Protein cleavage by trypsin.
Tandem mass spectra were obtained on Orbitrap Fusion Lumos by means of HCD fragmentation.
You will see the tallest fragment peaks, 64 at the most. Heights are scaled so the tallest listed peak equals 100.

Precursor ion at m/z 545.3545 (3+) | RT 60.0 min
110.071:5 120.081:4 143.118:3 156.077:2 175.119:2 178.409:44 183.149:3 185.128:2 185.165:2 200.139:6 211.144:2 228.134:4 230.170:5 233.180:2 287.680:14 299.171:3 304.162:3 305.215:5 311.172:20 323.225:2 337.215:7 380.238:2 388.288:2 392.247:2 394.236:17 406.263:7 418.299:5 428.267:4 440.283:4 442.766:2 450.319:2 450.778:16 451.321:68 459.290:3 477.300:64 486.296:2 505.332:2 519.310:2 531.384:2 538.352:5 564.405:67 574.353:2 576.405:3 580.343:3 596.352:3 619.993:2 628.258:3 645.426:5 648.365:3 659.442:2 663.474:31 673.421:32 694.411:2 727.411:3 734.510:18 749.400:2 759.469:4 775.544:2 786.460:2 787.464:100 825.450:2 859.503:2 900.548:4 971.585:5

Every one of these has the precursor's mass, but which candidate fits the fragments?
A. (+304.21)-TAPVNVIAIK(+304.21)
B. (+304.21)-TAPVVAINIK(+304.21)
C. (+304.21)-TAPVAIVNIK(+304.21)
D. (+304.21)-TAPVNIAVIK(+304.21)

(D)

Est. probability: 0.99
Assignments: 185.13 IA internal, 200.14 NI-CO internal, 228.13 NI internal, 299.17 NIA internal, 305.22 cleaved tag, 311.17 PVN internal, 406.26 b(1), 451.32 y(1), 459.29 b(2)-H2O, 477.30 b(2), 564.41 y(2), 574.35 b(3), 645.43 a(4), 663.47 y(3), 673.42 b(4), 734.51 y(4), 759.47 a(5), 787.46 b(5), 900.55 b(6), 971.59 b(7)